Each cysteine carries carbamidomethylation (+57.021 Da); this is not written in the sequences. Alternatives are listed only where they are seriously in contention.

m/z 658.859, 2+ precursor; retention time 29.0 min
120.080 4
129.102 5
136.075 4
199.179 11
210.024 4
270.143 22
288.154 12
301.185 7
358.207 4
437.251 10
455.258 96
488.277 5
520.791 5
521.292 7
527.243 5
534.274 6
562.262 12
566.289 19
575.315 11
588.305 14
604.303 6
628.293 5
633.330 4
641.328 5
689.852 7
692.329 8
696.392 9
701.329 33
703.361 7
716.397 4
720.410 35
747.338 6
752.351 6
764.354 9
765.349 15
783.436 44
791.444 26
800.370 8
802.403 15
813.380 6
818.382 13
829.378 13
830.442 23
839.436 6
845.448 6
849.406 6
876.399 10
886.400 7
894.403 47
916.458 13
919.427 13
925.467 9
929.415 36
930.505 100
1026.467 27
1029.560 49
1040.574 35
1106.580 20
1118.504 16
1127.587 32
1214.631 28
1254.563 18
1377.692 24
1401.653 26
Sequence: TSVVFSLQPGPGK, 99%
Matched intensity: 35%
Bonds covered: 7 of 12
Observed mass: 1315.703 Da
Order taken from the database: T1-V3, L7-Q8, P11-K13
Matched peaks: y(9) 930.505; y(5) 455.258; y(10) 1029.560; y(8) 783.436; b(3)-H2O 270.143; y(6)-NH3 566.289; b(3) 288.154; y(7) 696.392; y(3) 301.185; b(8)-NH3 845.448; y(1)-H2O 129.102; b(7)-H2O 716.397; y(4) 358.207; imm. F 120.080

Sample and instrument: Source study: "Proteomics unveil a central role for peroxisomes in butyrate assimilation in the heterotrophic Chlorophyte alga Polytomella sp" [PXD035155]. Species: Polytomella sp. SAG 198.80. Conditions of this sample: strain: SAG 198.80; material: cells; medium: HAP medium with acetate (1 gC/L); time: exponential growth phase. The digestion used trypsin. Instrument of acquisition: Q Exactive HF.